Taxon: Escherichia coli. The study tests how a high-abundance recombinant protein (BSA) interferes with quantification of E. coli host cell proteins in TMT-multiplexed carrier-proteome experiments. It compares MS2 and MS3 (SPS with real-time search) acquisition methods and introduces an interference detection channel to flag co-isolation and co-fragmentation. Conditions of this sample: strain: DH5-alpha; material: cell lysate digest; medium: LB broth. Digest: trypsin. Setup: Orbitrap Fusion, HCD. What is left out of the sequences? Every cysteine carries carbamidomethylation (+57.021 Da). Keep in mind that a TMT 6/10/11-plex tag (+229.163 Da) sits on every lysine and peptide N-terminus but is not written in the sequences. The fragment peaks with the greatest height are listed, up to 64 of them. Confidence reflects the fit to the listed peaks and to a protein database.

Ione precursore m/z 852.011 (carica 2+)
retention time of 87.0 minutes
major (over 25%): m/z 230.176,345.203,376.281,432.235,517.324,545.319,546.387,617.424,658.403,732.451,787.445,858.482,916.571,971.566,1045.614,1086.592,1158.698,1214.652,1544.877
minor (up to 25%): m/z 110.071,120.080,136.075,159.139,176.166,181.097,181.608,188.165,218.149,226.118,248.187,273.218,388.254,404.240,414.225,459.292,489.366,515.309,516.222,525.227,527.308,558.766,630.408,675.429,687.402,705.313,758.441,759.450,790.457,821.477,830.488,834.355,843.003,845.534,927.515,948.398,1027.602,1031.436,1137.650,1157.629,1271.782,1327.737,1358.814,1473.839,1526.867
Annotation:
m/z 376.281: y1 +K
m/z 489.366: y2 +I
m/z 546.387: y3 +G
m/z 617.424: y4 +A
m/z 732.451: y5 +D
m/z 845.534: y6 +I
m/z 916.571: y7 +A
m/z 1045.614: y8 +E
m/z 1158.698: y9 +L
m/z 1271.782: y10 +I
m/z 1358.814: y11 +S
m/z 345.203: b1 +D
m/z 432.235: b2 +S
m/z 545.319: b3 +I
m/z 658.403: b4 +L
m/z 787.445: b5 +E
m/z 858.482: b6 +A
m/z 971.566: b7 +I
m/z 1086.592: b8 +D
m/z 1157.629: b9 +A
m/z 1214.652: b10 +G
m/z 1327.737: b11 +I
m/z 1027.602: y8-H2O
m/z 414.225: b2-H2O
m/z 527.308: b3-H2O
m/z 404.240: a2
m/z 517.324: a3
m/z 630.408: a4
m/z 759.450: a5
m/z 830.488: a6
m/z 843.003: p-H2O++
Peptide: DSILEAIDAGIK
Confidence: 99%
PTMs: only the fixed ones | Chemical formula: C70[13C]8H133N15[15N]2O24 | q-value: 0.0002 | Measured neutral mass: 1702.007 Da